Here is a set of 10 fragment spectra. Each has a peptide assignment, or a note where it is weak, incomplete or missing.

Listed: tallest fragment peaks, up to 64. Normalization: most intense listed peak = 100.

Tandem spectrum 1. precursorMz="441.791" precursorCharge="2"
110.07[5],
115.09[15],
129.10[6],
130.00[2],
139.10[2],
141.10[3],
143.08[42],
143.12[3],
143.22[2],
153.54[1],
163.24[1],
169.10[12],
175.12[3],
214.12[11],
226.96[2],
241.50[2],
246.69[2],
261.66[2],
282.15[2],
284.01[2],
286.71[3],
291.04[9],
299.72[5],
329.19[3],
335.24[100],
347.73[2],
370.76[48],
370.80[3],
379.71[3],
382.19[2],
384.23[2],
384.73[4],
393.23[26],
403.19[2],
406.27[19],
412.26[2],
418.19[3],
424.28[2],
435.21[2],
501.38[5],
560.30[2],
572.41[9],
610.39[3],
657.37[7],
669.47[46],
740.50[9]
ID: no peptide assigned

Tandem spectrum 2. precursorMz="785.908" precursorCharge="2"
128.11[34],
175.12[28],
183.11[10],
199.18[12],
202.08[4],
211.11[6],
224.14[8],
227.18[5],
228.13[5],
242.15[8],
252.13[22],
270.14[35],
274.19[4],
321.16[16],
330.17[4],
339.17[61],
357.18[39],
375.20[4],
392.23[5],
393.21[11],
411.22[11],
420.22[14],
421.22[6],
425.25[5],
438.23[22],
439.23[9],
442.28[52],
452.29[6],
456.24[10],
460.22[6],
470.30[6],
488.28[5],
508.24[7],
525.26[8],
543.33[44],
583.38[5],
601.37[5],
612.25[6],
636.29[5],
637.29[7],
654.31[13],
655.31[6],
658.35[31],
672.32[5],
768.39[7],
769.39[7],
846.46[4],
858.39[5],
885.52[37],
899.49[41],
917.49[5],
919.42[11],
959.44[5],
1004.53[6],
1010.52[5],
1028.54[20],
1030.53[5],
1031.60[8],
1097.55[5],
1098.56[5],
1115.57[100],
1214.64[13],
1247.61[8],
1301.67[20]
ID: not identified

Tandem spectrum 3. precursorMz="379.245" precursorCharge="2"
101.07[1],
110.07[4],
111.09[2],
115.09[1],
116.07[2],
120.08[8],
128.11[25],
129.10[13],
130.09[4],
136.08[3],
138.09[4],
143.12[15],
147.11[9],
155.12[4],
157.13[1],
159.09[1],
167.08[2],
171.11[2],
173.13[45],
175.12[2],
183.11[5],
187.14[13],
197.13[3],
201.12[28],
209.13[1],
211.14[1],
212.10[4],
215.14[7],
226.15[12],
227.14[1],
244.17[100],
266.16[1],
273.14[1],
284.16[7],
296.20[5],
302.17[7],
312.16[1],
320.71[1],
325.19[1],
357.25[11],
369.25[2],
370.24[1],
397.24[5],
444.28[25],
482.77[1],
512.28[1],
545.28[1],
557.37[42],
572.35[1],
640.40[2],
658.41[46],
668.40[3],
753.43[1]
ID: VTISLPK (high)
Monoisotopic mass: 756.4745 Da
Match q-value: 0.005
Interpreted peaks: 244.17 y2, 658.41 y6, 173.13 a2, 557.37 y5, 201.12 b2, 444.28 y4, 129.10 y1-H2O, 187.14 internal-TI-CO, 226.15 y2-H2O, 357.25 y3, 147.11 y1, 215.14 internal-TI, 302.17 internal-TIS, 284.16 internal-TIS-H2O, 183.11 b2-H2O, 296.20 b3-H2O, 130.09 y1-NH3, 197.13 internal-TI-H2O, 640.40 y6-H2O, 370.24 p-H2O^2, 211.14 internal-LP, 320.71 y6-H2O^2, 227.14 y2-NH3

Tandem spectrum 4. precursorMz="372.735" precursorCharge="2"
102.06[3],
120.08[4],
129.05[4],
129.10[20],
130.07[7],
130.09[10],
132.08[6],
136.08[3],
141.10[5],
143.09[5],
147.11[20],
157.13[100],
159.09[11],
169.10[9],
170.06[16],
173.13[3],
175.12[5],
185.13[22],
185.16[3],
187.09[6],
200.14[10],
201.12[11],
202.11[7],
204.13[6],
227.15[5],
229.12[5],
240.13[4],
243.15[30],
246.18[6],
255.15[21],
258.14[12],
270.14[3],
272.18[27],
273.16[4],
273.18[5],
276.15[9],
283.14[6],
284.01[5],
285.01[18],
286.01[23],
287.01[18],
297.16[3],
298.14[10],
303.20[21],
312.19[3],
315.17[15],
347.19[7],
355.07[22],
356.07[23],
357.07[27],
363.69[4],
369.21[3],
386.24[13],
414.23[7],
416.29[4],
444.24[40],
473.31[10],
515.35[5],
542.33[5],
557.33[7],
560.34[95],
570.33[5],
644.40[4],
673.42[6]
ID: ALSGLGVK (high)
Monoisotopic mass: 743.4541 Da
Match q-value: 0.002
Species: Burkholderia thailandensis
Interpreted peaks: 157.13 a2, 560.34 y6, 185.13 b2, 303.20 y3, 147.11 y1, 129.10 y1-H2O, 315.17 internal-SGLG, 258.14 internal-LSG, 473.31 y5, 130.09 y1-NH3, 246.18 y2, 673.42 y7, 542.33 y6-H2O, 416.29 y4, 240.13 internal-LSG-H2O

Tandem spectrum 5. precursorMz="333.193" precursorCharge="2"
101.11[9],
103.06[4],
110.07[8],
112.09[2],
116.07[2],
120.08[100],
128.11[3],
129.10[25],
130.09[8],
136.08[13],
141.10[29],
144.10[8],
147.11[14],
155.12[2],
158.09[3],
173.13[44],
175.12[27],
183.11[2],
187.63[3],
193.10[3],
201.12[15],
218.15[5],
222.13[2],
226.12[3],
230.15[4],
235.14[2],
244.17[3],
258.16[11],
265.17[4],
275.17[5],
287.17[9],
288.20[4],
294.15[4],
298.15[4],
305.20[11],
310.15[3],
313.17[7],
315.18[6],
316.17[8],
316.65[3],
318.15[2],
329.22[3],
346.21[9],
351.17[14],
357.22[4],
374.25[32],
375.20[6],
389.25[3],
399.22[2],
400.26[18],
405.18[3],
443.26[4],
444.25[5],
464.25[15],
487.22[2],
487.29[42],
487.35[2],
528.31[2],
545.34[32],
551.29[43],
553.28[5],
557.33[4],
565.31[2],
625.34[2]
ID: unknown

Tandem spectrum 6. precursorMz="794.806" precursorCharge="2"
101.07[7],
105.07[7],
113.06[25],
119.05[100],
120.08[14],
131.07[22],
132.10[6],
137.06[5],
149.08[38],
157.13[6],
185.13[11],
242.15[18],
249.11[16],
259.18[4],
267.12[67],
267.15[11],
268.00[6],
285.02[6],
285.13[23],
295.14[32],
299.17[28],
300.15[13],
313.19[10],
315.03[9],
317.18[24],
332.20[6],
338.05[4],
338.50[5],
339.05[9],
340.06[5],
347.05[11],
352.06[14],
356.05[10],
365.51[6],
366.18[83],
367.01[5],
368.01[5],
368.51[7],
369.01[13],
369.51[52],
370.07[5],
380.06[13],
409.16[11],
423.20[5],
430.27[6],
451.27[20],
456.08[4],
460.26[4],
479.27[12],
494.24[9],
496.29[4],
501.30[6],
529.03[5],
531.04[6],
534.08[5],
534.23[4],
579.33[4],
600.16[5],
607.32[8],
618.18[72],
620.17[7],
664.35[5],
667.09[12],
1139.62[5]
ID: no confident match

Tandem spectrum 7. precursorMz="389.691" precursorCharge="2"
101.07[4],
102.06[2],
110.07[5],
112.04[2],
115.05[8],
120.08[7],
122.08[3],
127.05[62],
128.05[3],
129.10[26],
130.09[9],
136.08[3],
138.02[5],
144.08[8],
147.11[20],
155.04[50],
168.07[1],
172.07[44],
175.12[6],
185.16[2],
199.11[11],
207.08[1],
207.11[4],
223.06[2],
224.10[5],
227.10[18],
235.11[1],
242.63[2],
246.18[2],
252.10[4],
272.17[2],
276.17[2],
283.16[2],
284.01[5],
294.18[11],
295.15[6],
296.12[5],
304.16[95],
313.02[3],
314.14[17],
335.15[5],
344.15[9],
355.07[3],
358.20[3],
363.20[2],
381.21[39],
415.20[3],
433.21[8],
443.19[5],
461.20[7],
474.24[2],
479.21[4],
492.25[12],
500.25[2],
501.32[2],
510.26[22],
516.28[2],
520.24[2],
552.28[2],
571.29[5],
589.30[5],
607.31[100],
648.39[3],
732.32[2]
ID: GNPESFK (fairly high)
Monoisotopic mass: 777.3657 Da
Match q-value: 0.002
Species: Burkholderia thailandensis
Interpreted peaks: 607.31 y5, 304.16 y5^2, 155.04 b2-NH3, 172.07 b2, 381.21 y3, 129.10 y1-H2O, 510.26 y4, 147.11 y1, 227.10 internal-PE, 314.14 internal-PES, 492.25 y4-H2O, 199.11 internal-PE-CO, 294.18 y2, 130.09 y1-NH3, 144.08 a2, 461.20 internal-PESF, 120.08 immonium F, 295.15 y5-H2O^2, 589.30 y5-H2O, 296.12 internal-PES-H2O, 252.10 b3-NH3, 207.11 internal-SF-CO, 363.20 y3-H2O, 276.17 y2-H2O, 102.06 immonium E, 235.11 internal-SF

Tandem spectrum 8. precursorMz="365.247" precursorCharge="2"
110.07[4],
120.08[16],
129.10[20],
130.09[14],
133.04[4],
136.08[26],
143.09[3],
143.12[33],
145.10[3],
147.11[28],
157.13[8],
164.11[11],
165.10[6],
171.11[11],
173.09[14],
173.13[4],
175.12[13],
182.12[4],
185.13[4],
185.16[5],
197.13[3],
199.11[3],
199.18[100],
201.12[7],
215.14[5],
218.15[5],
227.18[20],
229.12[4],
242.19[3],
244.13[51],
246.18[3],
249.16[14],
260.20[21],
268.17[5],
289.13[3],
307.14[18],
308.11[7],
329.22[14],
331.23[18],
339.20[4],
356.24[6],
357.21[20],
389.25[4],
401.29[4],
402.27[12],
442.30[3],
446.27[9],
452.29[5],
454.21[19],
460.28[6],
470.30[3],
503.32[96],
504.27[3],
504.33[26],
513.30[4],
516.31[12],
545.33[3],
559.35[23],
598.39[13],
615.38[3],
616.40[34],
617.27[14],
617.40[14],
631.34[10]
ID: LLTAAIK (high)
Monoisotopic mass: 728.4796 Da
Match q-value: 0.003
Species: Burkholderia thailandensis
Interpreted peaks: 199.18 a2, 503.32 y5, 244.13 internal-TAA, 616.40 y6, 147.11 y1, 260.20 y2, 129.10 y1-H2O, 357.21 internal-LTAA, 227.18 b2, 331.23 y3, 130.09 y1-NH3, 173.09 internal-TA, 598.39 y6-H2O, 402.27 y4, 157.13 internal-AI-CO, 356.24 p-H2O^2, 452.29 b5-H2O, 215.14 internal-LT, 185.13 internal-AI, 197.13 internal-LT-H2O, 145.10 internal-TA-CO, 242.19 y2-H2O, 470.30 b5, 442.30 a5

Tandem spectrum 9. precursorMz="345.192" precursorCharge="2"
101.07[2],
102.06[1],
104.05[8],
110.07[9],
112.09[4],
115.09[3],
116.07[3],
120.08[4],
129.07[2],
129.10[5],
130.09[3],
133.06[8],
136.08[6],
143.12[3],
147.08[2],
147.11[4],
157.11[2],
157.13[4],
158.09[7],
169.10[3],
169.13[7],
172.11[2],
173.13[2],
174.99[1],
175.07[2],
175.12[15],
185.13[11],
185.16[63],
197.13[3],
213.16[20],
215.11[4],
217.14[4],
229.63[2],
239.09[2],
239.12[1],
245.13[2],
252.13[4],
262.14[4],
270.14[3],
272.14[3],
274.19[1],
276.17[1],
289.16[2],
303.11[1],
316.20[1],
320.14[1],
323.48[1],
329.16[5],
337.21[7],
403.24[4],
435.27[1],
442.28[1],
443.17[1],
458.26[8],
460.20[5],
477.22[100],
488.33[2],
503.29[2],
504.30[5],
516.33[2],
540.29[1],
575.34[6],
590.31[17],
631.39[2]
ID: no reliable match

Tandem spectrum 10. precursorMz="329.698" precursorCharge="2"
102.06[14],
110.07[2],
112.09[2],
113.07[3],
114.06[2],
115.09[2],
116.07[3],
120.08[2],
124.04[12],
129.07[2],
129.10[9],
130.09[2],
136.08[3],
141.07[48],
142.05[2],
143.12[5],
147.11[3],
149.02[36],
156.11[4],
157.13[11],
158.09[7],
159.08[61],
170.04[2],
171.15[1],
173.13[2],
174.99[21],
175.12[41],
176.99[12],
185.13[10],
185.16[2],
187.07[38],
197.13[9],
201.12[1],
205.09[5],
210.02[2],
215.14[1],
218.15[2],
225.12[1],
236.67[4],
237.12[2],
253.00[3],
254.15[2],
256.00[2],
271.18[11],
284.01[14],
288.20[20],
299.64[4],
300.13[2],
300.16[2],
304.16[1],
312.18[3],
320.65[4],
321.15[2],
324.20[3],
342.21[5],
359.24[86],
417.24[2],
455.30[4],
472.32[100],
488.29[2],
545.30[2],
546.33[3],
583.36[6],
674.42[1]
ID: IGAQAAK (medium)
Interpreted peaks: 271.18 y3-H2O, 129.10 y1-H2O, 143.12 a2, 147.11 y1, 545.30 y6, 218.15 y2, 417.24 y4, 488.29 y5, 130.09 y1-NH3, 201.12 y2-NH3

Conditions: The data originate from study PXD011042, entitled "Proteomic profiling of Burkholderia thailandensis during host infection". Species in the dataset: Homo sapiens and Burkholderia thailandensis. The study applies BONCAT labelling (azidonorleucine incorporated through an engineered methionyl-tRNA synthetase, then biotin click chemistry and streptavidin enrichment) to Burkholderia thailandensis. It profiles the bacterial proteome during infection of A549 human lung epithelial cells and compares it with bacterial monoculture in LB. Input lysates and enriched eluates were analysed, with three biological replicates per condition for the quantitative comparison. Protease for the digest: trypsin. Tandem mass spectra were obtained on Q Exactive.